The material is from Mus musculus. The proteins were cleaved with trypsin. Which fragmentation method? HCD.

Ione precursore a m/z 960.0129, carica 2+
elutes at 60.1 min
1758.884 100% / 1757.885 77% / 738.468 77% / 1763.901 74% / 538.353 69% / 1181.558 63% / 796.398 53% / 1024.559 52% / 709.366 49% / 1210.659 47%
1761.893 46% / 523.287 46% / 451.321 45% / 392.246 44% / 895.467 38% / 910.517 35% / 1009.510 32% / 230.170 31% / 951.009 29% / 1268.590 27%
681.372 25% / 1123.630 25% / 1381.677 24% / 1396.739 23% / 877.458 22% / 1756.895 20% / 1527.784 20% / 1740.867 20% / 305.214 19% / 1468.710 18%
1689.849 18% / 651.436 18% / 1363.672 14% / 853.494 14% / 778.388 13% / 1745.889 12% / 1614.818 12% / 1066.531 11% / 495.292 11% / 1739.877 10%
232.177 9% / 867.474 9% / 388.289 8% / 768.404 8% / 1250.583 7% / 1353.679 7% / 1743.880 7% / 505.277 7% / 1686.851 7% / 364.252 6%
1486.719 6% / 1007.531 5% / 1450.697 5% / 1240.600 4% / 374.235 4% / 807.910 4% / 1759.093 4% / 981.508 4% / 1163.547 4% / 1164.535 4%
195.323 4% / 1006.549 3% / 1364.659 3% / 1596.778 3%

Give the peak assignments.
451.321 y1 +K[+304.2071]; 538.353 y2 +S; 651.436 y3 +I; 738.468 y4 +S; 853.494 y5 +D; 910.517 y6 +G; 1024.559 y7 +N; 1123.630 y8 +V; 1210.659 y9 +S; 1396.739 y10 +W; 1527.784 y11 +M; 392.246 b1 +[+304.2071]-S; 523.287 b2 +M; 709.366 b3 +W; 796.398 b4 +S; 895.467 b5 +V; 1009.510 b6 +N; 1066.531 b7 +G; 1181.558 b8 +D; 1268.590 b9 +S; 1381.677 b10 +I; 1468.710 b11 +S; 1006.549 y7-H2O; 1007.531 y7-NH3; 505.277 b2-H2O; 778.388 b4-H2O; 877.458 b5-H2O; 1163.547 b8-H2O; 1164.535 b8-NH3; 1250.583 b9-H2O; 1363.672 b10-H2O; 1364.659 b10-NH3; 1450.697 b11-H2O; 364.252 a1; 495.292 a2; 681.372 a3; 768.404 a4; 867.474 a5; 1240.600 a9; 1353.679 a10; 951.009 parent-H2O^2; 305.214 cleaved tag

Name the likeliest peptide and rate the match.
[+304.2071]-SMWSVNGDSISK[+304.2071]
Match confidence: near certain, 99%
Other contenders: none found

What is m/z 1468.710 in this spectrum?
It is b11 at m/z 1468.710: the first 11 residues (SMWSVNGDSIS), charge 1+.

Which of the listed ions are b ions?
b1, b2, b3, b4, b5, b6, b7, b8, b9, b10 and b11.

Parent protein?
Synaptojanin-1 (Synj1, Q8CHC4), residues 427 to 438.